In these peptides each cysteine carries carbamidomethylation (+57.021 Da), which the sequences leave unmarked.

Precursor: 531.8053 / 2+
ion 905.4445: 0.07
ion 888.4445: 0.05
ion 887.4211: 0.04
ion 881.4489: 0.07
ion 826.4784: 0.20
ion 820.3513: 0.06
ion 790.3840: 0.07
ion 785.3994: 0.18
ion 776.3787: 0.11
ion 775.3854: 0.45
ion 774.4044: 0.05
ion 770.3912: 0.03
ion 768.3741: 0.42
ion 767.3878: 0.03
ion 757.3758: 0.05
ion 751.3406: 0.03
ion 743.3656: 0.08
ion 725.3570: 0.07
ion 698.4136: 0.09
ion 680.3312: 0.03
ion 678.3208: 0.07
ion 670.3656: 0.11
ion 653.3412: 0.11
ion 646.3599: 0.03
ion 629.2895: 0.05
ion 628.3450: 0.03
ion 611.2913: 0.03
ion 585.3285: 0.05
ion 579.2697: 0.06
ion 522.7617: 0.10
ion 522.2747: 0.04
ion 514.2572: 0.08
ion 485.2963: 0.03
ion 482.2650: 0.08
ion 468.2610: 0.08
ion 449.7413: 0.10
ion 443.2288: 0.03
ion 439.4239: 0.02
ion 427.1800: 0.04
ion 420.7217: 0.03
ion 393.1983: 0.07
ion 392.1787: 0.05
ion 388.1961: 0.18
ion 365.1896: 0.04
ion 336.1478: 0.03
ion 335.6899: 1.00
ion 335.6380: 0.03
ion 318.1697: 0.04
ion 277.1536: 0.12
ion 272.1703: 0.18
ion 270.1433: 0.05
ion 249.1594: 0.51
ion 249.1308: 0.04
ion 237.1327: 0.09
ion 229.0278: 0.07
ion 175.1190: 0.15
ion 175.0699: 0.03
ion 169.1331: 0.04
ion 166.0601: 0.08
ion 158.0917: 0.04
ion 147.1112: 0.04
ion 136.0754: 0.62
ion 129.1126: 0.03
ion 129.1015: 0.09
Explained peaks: 129.1126 = immonium R, 158.0917 = y1-NH3, 175.1190 = y1, 237.1327 = b2, 272.1703 = y2, 365.1896 = b3, 482.2650 = y8 2+, 585.3285 = y5, 698.4136 = y6, 774.4044 = b7-NH3, 826.4784 = y7
Possible sequences:
1) VHQIELAPR (probable)
Modifications: none | Monoisotopic mass: 1061.5982 Da | Error: -2.0 ppm | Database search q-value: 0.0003 | Protein: Serine/threonine-protein kinase MRCK beta (CDC42BPB, Q9Y5S2) | Residues: 1281-1289 | Taxon: Homo sapiens | Measured neutral mass: 1061.596 Da | Residues the ladder does not order: E5-A7

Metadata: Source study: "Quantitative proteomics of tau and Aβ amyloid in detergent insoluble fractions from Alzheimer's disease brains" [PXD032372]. Source species: Homo sapiens. The digest was prepared with trypsin. Recorded with HCD fragmentation (instrument: Orbitrap Eclipse).